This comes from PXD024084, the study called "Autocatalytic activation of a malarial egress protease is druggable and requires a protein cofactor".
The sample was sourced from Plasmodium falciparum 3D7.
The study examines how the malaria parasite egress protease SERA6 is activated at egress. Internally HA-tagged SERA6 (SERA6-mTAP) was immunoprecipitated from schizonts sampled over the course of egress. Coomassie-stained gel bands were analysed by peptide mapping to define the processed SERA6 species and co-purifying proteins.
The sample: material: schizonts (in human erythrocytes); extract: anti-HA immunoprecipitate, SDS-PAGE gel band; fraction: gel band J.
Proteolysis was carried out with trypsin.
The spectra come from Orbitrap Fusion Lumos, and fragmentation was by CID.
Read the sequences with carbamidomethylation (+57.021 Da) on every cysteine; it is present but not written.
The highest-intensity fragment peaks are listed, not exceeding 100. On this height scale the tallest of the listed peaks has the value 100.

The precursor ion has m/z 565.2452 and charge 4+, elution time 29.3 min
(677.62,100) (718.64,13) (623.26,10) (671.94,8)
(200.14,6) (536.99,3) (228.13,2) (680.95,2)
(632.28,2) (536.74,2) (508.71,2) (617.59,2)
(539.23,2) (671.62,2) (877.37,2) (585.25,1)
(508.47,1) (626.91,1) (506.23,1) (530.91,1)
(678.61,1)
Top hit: NIYNM[+31.9898]NNVHDTAYYHNSR (0.35)
Measured neutral mass: 2256.952 Da
Assignments: y8 2+ = 506.23, y10 2+ = 632.28, y13 3+ = 530.91, y14 2+ = 877.37, y14 3+ = 585.25, y15 3+ = 623.26, y16 3+ = 677.62, y16 4+ = 508.47, y17 4+ = 536.74, b2 = 228.13, a2 = 200.14, y16 4+ isotope = 508.71, y17 4+ isotope = 536.99